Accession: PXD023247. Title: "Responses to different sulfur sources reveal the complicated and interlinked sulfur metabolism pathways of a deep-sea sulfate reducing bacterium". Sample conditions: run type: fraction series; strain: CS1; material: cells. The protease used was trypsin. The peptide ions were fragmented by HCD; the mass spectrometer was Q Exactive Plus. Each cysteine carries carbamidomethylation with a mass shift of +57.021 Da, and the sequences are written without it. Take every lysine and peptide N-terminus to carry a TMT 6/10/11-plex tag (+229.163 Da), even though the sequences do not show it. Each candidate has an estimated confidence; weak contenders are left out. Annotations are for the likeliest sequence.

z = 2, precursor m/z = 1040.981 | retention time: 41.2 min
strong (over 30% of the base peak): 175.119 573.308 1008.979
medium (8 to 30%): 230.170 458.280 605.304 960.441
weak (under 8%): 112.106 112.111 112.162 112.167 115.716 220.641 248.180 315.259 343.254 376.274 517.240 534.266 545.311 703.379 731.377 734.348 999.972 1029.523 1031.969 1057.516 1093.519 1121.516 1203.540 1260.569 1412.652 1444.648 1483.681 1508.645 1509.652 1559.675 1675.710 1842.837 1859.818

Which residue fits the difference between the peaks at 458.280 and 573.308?
The spacing of 115.028 matches aspartate (D), whose residue mass is 115.027.

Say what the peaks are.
{"175.119": "y1", "230.170": "cleaved tag", "315.259": "a1", "343.254": "b1", "458.280": "b2", "517.240": "y4-17", "534.266": "y4", "545.311": "a3", "573.308": "b3", "605.304": "y5", "703.379": "a5", "731.377": "b5", "734.348": "y6", "960.441": "y8", "1008.979": "parent-64^2", "1031.969": "parent-18^2", "1057.516": "b8-64", "1093.519": "a8", "1121.516": "b8", "1203.540": "y10", "1412.652": "b11-64", "1444.648": "y13-64", "1483.681": "b12-64", "1508.645": "y13", "1509.652": "y13 iso1", "1559.675": "y14-64", "1842.837": "b15-64"}

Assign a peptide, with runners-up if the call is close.
1. LDDGTM[Oxidation]GWPEEAPFDR (confidence 0.99)